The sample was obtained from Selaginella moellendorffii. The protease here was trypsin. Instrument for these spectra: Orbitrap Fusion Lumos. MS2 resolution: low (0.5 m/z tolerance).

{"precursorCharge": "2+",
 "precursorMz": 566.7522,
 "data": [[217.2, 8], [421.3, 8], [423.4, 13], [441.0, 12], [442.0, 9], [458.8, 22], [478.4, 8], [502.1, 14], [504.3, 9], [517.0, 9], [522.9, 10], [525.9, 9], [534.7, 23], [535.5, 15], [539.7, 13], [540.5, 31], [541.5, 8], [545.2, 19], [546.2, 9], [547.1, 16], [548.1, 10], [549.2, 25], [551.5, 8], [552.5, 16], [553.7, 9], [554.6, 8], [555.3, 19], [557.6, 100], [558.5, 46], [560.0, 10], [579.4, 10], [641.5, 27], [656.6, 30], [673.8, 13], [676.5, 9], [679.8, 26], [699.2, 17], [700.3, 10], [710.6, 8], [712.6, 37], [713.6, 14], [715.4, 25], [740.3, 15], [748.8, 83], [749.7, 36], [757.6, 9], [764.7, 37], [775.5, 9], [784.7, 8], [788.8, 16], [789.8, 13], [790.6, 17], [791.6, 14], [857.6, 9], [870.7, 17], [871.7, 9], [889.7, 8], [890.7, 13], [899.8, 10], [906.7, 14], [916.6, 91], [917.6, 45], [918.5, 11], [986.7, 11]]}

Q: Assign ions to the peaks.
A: 217.2 = b2, 421.3 = b4, 423.4 = y3, 458.8 = y8(2+), 557.6 = precursor-18(2+), 641.5 = y5, 710.6 = b7, 712.6 = y6, 713.6 = y6 13C, 857.6 = b8, 916.6 = y8, 917.6 = y8 13C, 986.7 = b9

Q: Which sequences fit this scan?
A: SEGM(+15.99)AAFFEK - 0.99

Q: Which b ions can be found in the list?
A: b2, b4, b7, b8 and b9.

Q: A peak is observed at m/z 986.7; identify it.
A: Identity of m/z 986.7: b9 - the first 9 residues (SEGMAAFFE), charge 1+.

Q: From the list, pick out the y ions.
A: y3, y5, y6 and y8.